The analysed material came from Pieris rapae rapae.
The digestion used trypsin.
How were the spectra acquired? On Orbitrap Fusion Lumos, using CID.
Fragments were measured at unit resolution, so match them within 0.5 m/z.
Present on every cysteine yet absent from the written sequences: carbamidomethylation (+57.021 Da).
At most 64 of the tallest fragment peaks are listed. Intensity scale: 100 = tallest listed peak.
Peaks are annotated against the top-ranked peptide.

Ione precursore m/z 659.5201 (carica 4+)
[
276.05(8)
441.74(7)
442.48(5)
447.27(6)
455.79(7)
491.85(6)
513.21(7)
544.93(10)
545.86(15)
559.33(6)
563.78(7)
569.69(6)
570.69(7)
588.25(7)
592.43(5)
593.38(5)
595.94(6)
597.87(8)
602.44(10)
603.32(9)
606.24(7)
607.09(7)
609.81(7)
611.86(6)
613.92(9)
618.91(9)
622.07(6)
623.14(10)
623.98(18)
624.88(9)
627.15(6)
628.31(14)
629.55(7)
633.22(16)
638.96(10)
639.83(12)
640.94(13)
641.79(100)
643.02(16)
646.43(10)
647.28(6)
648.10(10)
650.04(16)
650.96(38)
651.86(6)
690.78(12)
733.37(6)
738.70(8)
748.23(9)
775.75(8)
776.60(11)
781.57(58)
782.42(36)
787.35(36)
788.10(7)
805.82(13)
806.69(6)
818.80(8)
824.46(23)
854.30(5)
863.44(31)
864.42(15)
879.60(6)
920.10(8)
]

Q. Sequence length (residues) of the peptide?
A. Its length is 21 residues.

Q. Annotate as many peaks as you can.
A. y10²⁺ (633.22); y11²⁺ +D (690.78); y12²⁺ +D (748.23); y13²⁺ +D (805.82); y14²⁺ +D (863.44); y15²⁺ +I (920.10); b2 +FQ (276.05); b10²⁺ (628.31); y4-H2O (559.33); y19³⁺ or y6-H2O (787.35)

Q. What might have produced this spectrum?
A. FQQQHQIDDDDDDDDDLQHHR (99%)